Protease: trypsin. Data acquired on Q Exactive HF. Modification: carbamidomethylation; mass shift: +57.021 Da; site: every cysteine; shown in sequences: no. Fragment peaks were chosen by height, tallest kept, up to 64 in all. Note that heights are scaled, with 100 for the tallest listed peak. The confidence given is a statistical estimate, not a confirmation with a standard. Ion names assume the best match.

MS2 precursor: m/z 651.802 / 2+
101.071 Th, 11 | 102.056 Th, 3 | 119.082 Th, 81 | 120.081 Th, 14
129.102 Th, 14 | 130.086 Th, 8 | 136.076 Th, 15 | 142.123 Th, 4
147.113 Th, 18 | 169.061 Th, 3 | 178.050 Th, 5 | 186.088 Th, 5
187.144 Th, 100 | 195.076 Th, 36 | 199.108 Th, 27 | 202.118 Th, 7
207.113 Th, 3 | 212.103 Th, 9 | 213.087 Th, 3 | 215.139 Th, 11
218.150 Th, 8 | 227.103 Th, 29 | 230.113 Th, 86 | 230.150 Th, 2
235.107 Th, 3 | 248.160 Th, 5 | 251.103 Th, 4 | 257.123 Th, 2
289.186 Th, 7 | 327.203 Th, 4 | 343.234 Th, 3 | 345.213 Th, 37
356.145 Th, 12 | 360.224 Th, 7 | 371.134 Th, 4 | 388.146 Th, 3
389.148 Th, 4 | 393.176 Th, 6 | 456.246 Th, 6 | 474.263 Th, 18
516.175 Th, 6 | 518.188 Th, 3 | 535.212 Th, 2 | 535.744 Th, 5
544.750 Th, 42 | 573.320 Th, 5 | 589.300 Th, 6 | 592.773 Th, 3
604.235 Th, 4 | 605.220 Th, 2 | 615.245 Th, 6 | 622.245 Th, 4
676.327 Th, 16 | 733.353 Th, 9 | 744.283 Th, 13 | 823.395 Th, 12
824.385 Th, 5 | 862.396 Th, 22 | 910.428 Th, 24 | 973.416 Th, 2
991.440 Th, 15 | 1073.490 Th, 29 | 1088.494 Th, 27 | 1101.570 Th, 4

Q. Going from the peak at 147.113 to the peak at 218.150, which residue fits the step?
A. Measured gap 71.037 versus residue mass 71.037: a match to alanine (A).

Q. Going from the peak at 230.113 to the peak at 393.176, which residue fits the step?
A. A difference of 163.063 is observed; it matches tyrosine (Y), residue mass 163.063.

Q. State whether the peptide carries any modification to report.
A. No.

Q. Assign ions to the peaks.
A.
y1	147.113
y2	218.150
y3	289.186
y4	360.224
y5	474.263
y6	589.300
y7	676.327
y8	823.395
y9	910.428
y10	1073.490
b2	230.113
b3	393.176
y1-H2O	129.102
y1-NH3	130.086
b2-H2O	212.103
b2-NH3	213.087
a2	202.118
int(NAA)	257.123
int(SDNA)	388.146
immonium Q	101.071
immonium F	120.081
immonium Y	136.076

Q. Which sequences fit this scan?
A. TQYSFSDNAAAK
Confidence in the match: 99%
Probably mixed in: TIPEECVEPTK (2+), giving b2 215.139, y2 248.160, y3 345.213, y6 733.353, y7 862.396, y8 991.440, y9 1088.494